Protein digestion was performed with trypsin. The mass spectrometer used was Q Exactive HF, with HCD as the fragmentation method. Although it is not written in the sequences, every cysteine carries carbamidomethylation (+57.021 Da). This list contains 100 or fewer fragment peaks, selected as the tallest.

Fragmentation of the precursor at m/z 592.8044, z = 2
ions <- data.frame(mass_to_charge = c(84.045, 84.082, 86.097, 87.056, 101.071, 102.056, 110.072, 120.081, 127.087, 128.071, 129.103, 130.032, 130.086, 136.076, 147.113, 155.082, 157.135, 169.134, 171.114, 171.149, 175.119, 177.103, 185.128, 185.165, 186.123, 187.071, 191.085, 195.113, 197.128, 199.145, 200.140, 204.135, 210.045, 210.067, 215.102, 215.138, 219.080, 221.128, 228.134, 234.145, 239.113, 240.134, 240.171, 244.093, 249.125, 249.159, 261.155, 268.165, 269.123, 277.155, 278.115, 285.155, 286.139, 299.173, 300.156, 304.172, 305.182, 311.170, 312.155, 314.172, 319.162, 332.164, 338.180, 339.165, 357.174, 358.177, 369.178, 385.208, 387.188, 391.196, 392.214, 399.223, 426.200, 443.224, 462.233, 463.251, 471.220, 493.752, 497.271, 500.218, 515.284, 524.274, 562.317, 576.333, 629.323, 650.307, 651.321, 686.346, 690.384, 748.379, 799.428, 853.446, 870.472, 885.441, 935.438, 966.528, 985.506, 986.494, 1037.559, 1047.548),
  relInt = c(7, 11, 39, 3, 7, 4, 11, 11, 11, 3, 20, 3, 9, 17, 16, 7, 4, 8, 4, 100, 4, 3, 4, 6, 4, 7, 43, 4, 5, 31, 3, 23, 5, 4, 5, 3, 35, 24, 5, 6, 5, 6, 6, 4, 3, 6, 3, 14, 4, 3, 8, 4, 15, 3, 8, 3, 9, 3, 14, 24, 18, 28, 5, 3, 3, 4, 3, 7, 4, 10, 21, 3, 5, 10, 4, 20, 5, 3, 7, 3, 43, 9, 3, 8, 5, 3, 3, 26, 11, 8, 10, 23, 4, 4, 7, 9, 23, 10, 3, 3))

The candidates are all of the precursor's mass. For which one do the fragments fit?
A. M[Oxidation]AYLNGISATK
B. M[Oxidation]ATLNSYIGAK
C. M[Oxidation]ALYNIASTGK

C.

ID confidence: 0.99
Assignments: 84.082 -> K-NH3 immonium, 86.097 -> L/I immonium, 87.056 -> N immonium, 129.103 -> y1-H2O, 130.086 -> y1-NH3, 136.076 -> Y immonium, 147.113 -> y1, 155.082 -> b2-CH4SO, 186.123 -> y2-H2O, 191.085 -> a2, 204.135 -> y2, 219.080 -> b2, 268.165 -> b3-CH4SO, 299.173 -> internal-NIA, 304.172 -> a3, 305.182 -> y3, 332.164 -> b3, 391.196 -> internal-LYN, 392.214 -> y4, 462.233 -> internal-ALYN, 463.251 -> y5, 576.333 -> y6, 690.384 -> y7, 853.446 -> y8, 966.528 -> y9, 1037.559 -> y10